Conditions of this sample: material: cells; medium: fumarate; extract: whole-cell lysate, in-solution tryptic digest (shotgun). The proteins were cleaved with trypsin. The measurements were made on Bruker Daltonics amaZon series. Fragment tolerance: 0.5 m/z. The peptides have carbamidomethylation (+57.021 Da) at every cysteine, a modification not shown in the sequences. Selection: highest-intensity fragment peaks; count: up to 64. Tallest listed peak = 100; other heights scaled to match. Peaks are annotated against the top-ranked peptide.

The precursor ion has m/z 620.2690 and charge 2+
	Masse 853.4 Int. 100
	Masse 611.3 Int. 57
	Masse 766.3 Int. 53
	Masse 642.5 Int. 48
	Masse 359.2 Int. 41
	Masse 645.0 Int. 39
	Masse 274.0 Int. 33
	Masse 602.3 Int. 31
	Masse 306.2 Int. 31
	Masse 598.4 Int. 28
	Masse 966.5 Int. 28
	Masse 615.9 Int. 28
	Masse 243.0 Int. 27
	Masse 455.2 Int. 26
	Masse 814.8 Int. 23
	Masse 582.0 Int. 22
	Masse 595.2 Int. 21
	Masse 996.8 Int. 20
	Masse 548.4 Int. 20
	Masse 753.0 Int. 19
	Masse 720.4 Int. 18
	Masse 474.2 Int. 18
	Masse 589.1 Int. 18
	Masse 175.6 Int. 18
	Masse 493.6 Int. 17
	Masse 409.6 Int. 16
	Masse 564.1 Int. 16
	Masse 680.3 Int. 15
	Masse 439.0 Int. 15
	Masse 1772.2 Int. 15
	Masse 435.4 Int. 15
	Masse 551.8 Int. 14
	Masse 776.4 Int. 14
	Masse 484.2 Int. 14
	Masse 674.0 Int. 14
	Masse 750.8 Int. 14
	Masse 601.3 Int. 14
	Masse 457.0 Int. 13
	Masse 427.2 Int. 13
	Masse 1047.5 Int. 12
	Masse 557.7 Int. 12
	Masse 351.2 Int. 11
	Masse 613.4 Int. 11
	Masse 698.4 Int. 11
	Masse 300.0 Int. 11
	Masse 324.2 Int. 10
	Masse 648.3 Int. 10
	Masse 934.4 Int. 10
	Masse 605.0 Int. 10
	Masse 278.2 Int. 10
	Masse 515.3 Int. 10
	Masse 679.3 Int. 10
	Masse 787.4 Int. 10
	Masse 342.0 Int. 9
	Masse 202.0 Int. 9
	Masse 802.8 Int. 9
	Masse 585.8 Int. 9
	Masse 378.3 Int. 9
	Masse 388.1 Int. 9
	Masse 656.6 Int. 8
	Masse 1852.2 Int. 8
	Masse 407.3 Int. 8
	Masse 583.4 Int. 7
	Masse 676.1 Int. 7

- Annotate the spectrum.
  y2 +MR = 306.2, y3 +E = 435.4, y4 +E = 564.1, y5 +D = 679.3, y6 +S = 766.3, y7 +S = 853.4, y7²⁺ = 427.2, y8 +I = 966.5, y9²⁺ +E = 548.4, b3 +SGE = 274.0, b5 +IS = 474.2, b7 +SD = 676.1, b9 +EE = 934.4, b8-H2O = 787.4, b10-H2O = 1047.5, a4 = 359.2, a7 = 648.3, parent-H2O²⁺ = 611.3

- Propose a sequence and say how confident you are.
  SGEISSDEEMR, probability 0.99

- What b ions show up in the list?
  b3, b5, b7 and b9.